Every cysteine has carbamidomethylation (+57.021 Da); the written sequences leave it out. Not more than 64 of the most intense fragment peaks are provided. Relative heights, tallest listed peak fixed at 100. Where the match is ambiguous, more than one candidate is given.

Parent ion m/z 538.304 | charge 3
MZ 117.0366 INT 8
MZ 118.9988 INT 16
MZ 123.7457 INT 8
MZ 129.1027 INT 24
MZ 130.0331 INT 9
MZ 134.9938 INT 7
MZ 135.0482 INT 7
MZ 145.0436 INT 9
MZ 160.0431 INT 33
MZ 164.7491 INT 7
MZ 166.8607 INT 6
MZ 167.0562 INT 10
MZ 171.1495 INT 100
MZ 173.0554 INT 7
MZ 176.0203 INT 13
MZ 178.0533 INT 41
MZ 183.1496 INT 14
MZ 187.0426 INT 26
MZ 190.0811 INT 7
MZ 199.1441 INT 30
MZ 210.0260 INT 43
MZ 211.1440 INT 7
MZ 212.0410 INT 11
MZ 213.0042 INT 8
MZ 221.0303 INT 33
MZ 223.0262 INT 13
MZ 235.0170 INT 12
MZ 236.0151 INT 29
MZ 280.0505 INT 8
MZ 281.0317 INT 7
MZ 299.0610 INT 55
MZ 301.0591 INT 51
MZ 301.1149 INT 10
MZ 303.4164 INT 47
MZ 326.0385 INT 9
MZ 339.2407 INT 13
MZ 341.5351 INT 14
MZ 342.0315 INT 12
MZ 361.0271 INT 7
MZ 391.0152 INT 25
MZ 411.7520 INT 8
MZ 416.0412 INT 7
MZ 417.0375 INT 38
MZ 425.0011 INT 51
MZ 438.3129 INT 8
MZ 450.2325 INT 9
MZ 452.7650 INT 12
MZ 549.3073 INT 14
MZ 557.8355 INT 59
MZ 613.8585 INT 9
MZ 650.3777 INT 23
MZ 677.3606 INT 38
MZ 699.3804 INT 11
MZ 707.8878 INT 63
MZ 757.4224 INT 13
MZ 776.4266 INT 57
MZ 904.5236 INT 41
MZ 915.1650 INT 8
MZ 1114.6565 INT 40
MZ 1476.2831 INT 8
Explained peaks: y(4) (450.2325); y(5) +V (549.3073); y(6) +Q (677.3606); y(7) +V (776.4266); y(8) +K (904.5236); y(8)++ (452.7650); y(10) +PL (1114.6565); y(10)++ (557.8355); y(12)++ +GQ (650.3777); y(13)++ +D (707.8878); y(14)++ +V (757.4224); b(2) +VV (199.1441); y(13)-NH3++ (699.3804); a(2) (171.1495); internal-DGQ (301.1149); internal-PLK (339.2407)
Hits:
  VVDGQPLKVQVSTSR (99%)
Intensity explained: 41%; Bonds covered: 9 of 14; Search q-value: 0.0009; Source protein: RNA-binding protein lark (Dvir\GJ26000, A0A0Q9WRU6); Protein positions: 143-157; Neutral mass: 1611.890 Da; Order not fixed by the main ion series: G4-Q5, P6-L7, S12-R15

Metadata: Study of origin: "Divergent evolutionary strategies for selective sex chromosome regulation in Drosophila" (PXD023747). The sample analysed here came from Drosophila virilis. Experimental condition: treatment: FLAG-only control pull-down; extract: anti-FLAG affinity purification, on-bead tryptic digest. Digestion was done with trypsin. The spectra come from Q Exactive HF, and fragmentation was by HCD.